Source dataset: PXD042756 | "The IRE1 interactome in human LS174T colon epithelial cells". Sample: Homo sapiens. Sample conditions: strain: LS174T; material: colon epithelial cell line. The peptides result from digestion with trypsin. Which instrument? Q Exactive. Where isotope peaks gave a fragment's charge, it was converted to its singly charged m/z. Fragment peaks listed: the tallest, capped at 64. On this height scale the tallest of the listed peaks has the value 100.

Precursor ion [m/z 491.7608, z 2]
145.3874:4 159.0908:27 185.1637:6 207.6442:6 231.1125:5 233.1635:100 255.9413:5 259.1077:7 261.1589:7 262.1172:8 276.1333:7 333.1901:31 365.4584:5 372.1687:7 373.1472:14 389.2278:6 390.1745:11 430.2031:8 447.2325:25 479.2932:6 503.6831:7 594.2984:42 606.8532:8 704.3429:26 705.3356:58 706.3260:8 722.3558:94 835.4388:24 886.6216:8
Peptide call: FLQFNWK
How sure: 99%
Alternative assignments: nothing close
Chemical formula: C50H67N11O10
Mass error: -0.2 ppm
Share of listed intensity explained: 78%
Bond coverage: 5 of 6
Source protein: Spectrin alpha chain, non-erythrocytic 1 (SPTAN1, Q13813)
Position in protein: 1978-1984
Termini: one end was not made by the enzyme
Order not fixed by the main ion series: W6-K7
Marked peaks: 159.0908: Imm-W, 233.1635: a2, 261.1589: b2, 262.1172: int(FN), 276.1333: int(QF), 333.1901: y2, 390.1745: int(QFN), 430.2031: y3-NH3, 447.2325: y3, 594.2984: y4, 705.3356: y5-NH3, 722.3558: y5, 835.4388: y6